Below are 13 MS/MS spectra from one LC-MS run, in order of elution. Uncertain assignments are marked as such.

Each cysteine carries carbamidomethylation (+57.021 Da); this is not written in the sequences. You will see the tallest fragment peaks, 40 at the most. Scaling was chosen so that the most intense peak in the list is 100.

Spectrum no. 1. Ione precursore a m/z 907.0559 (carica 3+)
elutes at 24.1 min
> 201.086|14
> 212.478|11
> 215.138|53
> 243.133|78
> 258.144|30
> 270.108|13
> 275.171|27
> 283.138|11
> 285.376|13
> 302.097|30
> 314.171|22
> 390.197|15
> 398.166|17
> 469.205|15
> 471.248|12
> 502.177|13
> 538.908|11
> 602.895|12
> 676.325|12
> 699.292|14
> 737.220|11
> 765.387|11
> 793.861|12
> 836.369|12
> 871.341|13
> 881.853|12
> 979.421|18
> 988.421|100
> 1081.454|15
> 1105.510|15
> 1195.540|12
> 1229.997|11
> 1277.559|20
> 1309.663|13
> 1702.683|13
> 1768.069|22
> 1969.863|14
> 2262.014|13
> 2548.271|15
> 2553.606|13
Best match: IEAEDGEPGDQATEGDADKDTNADQK [0.90]
Share of listed intensity explained: 64%
Peak labels:
275.171: y2
390.197: y3
676.325: y6
1105.510: y10
1277.559: y12
988.421: y19^2
1081.454: y21^2
243.133: b2
314.171: b3
258.144: y2-NH3
979.421: y19-H2O^2
1229.997: y24-H2O^2
215.138: a2
201.086: internal EA
270.108: internal PGD
302.097: internal EDG
398.166: internal PGDQ
469.205: internal PGDQA

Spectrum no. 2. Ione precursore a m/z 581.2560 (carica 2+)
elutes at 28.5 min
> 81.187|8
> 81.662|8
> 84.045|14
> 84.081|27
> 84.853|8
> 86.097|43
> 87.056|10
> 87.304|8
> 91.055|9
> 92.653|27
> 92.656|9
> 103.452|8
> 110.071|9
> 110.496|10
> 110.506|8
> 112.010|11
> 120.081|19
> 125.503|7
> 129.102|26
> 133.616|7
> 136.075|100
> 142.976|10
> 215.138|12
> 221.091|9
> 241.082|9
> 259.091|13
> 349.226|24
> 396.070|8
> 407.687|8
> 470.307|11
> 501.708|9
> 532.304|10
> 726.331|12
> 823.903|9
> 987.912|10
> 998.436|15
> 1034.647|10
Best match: YGNTDEFTSK [0.90]
Share of listed intensity explained: 42%
Peak labels:
726.331: y6
998.436: y9
221.091: b2
129.102: y1-H2O
84.045: E-H2O immonium
84.081: K-NH3 immonium
87.056: N immonium
120.081: F immonium
136.075: Y immonium

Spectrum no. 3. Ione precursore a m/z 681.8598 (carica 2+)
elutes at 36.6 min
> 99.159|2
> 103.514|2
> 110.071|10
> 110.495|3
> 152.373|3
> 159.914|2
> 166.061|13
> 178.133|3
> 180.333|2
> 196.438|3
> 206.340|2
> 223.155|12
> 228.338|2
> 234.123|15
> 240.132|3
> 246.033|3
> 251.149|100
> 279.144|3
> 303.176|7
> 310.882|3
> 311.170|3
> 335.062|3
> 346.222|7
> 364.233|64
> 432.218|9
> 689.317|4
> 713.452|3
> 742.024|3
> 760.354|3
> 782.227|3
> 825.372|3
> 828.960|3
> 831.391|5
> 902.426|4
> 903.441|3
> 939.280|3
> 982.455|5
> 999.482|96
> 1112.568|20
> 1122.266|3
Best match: IHLQFTEFAEK [0.35]; else something unlisted [0.65]
Peak labels:
999.482: y8
1112.568: y9
251.149: b2
364.233: b3
982.455: y8-NH3
346.222: b3-H2O
223.155: a2
110.071: H immonium

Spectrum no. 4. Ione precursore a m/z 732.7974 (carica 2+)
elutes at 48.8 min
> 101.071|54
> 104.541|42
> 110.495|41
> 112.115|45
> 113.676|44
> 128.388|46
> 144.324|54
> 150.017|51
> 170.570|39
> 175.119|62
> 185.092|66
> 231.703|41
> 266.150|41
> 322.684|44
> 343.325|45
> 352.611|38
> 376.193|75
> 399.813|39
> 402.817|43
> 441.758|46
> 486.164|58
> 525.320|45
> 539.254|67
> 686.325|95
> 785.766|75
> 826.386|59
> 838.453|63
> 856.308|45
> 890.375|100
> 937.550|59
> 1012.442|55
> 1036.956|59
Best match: EMQDAGM(+15.99)FYSNR [0.90]
Share of listed intensity explained: 36%
Peak labels:
175.119: y1
376.193: y3
539.254: y4
686.325: y5
890.375: y7
826.386: y7-CH4SO
1012.442: y9-CH4SO
486.164: b4-H2O
101.071: Q immonium

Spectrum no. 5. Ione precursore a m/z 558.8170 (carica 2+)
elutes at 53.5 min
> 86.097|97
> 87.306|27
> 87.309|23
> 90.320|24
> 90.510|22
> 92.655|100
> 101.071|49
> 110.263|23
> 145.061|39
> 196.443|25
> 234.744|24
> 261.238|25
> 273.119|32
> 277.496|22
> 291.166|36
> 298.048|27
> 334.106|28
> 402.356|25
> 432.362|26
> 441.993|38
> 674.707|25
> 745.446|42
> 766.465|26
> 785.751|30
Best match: SGQVLEVIGSK [0.90]
Share of listed intensity explained: 35%
Peak labels:
291.166: y3
745.446: y7
145.061: b2
273.119: b3
86.097: L/I immonium
101.071: Q immonium

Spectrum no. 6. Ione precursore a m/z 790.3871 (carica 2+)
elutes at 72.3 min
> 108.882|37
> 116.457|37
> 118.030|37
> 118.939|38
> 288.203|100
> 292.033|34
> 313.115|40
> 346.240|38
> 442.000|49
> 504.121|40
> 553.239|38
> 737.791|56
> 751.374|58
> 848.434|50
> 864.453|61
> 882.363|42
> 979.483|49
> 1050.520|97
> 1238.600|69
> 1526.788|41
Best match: AAAQSTADIGGFSDLR [0.90]
Share of listed intensity explained: 43%
Peak labels:
288.203: y2
751.374: y7
864.453: y8
979.483: y9
1050.520: y10
1238.600: y12

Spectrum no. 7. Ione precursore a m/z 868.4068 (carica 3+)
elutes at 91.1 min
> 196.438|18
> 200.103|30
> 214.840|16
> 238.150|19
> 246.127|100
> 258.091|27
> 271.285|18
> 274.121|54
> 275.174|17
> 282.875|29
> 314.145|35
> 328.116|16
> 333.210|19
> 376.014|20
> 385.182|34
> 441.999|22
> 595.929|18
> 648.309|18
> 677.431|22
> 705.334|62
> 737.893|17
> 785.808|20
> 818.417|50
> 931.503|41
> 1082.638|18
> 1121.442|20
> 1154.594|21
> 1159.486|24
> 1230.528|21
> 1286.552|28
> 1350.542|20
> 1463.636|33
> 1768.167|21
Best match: AQNAPCVTECVEAGNALLGCNVQK [0.90]
Share of listed intensity explained: 33%
Peak labels:
275.174: y2
648.309: y5
705.334: y6
818.417: y7
931.503: y8
200.103: b2
314.145: b3
385.182: b4
1230.528: b11

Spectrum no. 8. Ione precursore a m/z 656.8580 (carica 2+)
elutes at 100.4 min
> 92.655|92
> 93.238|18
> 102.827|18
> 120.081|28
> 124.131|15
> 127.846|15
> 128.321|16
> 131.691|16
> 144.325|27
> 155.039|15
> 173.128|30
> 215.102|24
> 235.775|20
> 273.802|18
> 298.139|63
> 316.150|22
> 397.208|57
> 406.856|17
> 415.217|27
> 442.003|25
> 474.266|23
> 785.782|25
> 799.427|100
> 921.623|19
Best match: DVTVVPIDIADR [0.90]
Share of listed intensity explained: 43%
Peak labels:
474.266: y4
799.427: y7
215.102: b2
316.150: b3
415.217: b4
298.139: b3-H2O
397.208: b4-H2O

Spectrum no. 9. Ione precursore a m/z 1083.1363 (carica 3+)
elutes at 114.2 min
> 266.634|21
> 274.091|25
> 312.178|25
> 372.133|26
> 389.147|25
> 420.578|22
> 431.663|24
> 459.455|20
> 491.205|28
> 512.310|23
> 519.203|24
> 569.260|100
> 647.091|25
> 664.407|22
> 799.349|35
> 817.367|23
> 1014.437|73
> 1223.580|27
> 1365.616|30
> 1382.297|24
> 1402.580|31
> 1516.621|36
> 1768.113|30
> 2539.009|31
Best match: CGPGFIQDALGNCIDINECVSQTEPCHR [0.90]
Share of listed intensity explained: 54%
Peak labels:
312.178: y2
569.260: y4
799.349: y6
1014.437: y8
1402.580: y11
1516.621: y12
372.133: b4
519.203: b5
491.205: a5
389.147: internal CID

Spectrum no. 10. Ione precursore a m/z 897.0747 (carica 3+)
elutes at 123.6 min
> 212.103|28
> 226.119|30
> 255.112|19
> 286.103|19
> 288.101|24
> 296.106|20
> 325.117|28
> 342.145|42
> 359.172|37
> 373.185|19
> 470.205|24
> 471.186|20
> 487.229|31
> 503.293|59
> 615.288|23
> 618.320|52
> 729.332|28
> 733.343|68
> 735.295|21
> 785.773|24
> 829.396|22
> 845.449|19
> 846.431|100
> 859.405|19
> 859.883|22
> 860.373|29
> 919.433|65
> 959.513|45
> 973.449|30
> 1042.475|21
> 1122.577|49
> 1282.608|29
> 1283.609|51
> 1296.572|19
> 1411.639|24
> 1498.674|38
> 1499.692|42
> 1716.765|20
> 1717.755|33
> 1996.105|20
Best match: NPFQQNMLSMSECYILDNGGNKK with an M+1 precursor [0.90]
Share of listed intensity explained: 30%
Peak labels:
503.293: y5
845.449: y8
212.103: b2
359.172: b3
487.229: b4
615.288: b5
729.332: b6
860.373: b7
973.449: b8
342.145: b3-NH3
470.205: b4-NH3
1042.475: b9-H2O
373.185: internal PFQ

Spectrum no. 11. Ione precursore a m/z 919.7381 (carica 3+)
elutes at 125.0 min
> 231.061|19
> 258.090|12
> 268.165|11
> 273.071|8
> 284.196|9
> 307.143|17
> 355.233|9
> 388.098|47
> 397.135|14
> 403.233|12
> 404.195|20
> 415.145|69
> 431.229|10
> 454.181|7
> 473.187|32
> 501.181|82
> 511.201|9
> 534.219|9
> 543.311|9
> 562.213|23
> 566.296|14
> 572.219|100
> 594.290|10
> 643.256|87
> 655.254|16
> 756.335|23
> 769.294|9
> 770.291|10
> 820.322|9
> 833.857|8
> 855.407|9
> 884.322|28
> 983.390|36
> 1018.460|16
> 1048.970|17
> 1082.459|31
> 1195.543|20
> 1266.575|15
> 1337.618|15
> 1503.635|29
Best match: (-17.03)-QSTDFVPLGYYPEEHFTEETPCK [0.90]
Share of listed intensity explained: 25%
Peak labels:
307.143: y2
404.195: y3
1503.635: y12
833.857: y13^2
1048.970: y17^2
415.145: b4
562.213: b5
397.135: b4-H2O
534.219: a5
268.165: internal PLG
431.229: internal PLGY
594.290: internal PLGYY

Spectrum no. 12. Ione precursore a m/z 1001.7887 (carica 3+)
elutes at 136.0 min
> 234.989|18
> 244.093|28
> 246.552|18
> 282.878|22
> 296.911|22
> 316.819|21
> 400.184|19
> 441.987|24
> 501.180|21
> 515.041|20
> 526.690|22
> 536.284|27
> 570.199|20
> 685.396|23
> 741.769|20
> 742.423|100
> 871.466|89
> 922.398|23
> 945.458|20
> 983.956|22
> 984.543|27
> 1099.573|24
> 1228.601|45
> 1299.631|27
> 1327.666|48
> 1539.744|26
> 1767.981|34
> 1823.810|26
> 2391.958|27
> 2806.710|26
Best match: DTDWSSIHAFCDQLNNDLEGPQLATR [0.60]; else something unlisted [0.40]
Peak labels:
685.396: y6
742.423: y7
871.466: y8
984.543: y9
1099.573: y10
1327.666: y12

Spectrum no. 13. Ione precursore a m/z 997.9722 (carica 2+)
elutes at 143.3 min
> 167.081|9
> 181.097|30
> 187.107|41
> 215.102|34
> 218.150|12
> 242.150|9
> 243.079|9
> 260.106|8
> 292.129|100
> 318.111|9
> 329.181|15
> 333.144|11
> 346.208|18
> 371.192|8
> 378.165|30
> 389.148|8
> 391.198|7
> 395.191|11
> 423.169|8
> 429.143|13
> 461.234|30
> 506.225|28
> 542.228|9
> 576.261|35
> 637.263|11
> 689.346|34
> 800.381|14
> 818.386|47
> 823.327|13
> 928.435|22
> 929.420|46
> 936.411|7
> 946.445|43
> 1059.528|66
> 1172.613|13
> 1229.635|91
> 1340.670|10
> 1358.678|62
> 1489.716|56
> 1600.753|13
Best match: DVYQMEGLIQELDDQAK [0.99]
Share of listed intensity explained: 91%
Peak labels:
218.150: y2
346.208: y3
461.234: y4
576.261: y5
689.346: y6
818.386: y7
946.445: y8
1059.528: y9
1172.613: y10
1229.635: y11
1358.678: y12
1489.716: y13
215.102: b2
378.165: b3
506.225: b4
637.263: b5
823.327: b7
936.411: b8
329.181: y3-NH3
800.381: y7-H2O
928.435: y8-H2O
929.420: y8-NH3
1340.670: y12-H2O
1600.753: y14-NH3
187.107: a2
242.150: internal IQ
260.106: internal QM
292.129: internal YQ
318.111: internal MEG
371.192: internal IQE
389.148: internal QME
391.198: internal VYQ
423.169: internal YQM

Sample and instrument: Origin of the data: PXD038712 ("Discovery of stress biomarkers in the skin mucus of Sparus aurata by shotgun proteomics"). The origin of the sample is Sparus aurata. Sample details: material: skin mucus; treatment: hypoxia. Digest: trypsin. The spectra were recorded on Q Exactive.